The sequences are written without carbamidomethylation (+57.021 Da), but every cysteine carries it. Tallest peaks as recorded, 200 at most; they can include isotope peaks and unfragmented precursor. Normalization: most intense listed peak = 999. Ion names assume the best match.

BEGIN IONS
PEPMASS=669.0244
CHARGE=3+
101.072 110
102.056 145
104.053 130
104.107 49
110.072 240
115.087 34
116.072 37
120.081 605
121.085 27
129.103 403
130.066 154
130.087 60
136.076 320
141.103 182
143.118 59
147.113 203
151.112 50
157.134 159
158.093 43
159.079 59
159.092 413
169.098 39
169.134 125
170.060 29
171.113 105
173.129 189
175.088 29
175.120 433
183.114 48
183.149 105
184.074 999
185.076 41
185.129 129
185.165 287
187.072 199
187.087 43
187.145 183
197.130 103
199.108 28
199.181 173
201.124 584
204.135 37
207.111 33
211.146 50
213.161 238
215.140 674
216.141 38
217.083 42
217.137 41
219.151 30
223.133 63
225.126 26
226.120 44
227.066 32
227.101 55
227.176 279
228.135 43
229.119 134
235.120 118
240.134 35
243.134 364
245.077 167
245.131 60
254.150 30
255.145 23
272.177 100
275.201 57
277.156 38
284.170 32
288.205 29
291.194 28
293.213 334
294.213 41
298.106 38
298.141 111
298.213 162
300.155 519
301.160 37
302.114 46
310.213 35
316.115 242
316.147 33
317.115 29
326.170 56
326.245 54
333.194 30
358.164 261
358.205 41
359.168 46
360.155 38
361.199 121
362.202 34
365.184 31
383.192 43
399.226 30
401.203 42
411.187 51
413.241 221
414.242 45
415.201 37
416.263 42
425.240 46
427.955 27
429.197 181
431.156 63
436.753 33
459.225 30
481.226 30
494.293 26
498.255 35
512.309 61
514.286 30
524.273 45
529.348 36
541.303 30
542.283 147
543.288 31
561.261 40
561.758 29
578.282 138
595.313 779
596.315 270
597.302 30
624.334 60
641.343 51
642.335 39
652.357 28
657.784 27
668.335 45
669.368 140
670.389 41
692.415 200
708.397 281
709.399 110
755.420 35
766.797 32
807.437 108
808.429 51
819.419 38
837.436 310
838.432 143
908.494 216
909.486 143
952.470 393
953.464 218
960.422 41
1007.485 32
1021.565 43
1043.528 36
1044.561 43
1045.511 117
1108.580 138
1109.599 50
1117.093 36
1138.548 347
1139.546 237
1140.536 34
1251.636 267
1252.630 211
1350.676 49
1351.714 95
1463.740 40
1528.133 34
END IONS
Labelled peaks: y1 (175.120) | y2 (361.199) | y3 (498.255) | y4 (595.313) | y5 (708.397) | y6 (837.436) | y7 (952.470) | y8 (1138.548) | y9 (1251.636) | b2 (243.134) | b3 (358.164) | b4 (429.197) | b5 (542.283) | y1-NH3 (158.093) | y3-NH3 (481.226) | y4-NH3 (578.282) | y6-H2O (819.419) | y8-NH3²⁺ (561.261) | b2-H2O (225.126) | b4-H2O (411.187) | b5-H2O (524.273) | a2 (215.140) | a4 (401.203) | a5 (514.286) | internal EDA-H2O (298.106) | internal ALL (298.213) | internal DAL (300.155) | internal EDA (316.115) | internal LLV (326.245) | internal DALL (413.241) | internal LWD (415.201) | internal WDE (431.156) | imm. E (102.056) | imm. H (110.072) | imm. W (159.092) | a2 M+1 (216.141) | internal DAL M+1 (301.160) | internal EDA M+1 (317.115) | b3 M+1 (359.168) | y2 M+1 (362.202) | internal DALL M+1 (414.242) | b5 M+1 (543.288) | y8-NH3²⁺ M+1 (561.758) | y4 M+1 (596.315) | y5 M+1 (709.399) | y6 M+1 (838.432) | y8 M+1 (1139.546) | y9 M+1 (1252.630)
Possible sequences:
1. IEDALLVLWDELPHWR (99%)
Monoisotopic mass: 2004.0469 Da
Protein match: Hemolysin-III channel protein Izh2 (NCU04987, Q7S0E1)
Protein positions: 53-68
Taxon: Neurospora crassa
Order taken from the database: I1-E2, L6-V7

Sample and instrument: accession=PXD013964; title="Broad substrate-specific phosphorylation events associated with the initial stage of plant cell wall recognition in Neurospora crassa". The sample material stems from Neurospora crassa. Conditions of this sample: strain: FGSC 2489; genotype: wild type; medium: Vogel's salts, pre-grown on 2% sucrose; treatment: D-xylose; dose: 2 mM; time: 2 minute. Digestion of the proteins employed trypsin. MS/MS acquired on Q Exactive.